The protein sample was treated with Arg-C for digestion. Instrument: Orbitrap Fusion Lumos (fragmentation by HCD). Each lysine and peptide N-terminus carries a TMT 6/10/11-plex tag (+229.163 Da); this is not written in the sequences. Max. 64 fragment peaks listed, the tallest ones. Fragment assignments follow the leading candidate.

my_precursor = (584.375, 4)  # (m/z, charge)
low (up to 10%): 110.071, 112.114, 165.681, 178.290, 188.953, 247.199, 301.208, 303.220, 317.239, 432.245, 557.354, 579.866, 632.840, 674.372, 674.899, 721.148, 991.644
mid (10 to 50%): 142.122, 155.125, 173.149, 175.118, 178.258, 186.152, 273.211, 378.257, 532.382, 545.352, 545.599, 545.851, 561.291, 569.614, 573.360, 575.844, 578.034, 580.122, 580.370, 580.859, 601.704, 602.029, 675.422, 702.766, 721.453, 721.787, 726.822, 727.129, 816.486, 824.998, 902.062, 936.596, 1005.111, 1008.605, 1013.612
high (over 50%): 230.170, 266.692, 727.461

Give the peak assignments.
- 175.118: y1+ +R
- 532.382: y2+ +K
- 266.692: y2++
- 301.208: b1+ +A
- 432.245: b2+ +M
- 561.291: b3+ +E
- 674.372: b4+ +L
- 902.062: b10++
- 601.704: b10+++
- 273.211: a1+
- 579.866: precursor-H2O++++
- 580.122: precursor-NH3++++
- 230.170: cleaved tag
- 580.370: precursor-NH3++++ isotope

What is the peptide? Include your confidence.
AMELLKVSKDKR, 0.99

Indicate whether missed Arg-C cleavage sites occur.
Missed sites: 0.

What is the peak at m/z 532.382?
It is y2+ at m/z 532.382: the last 2 residues (KR), charge 1+.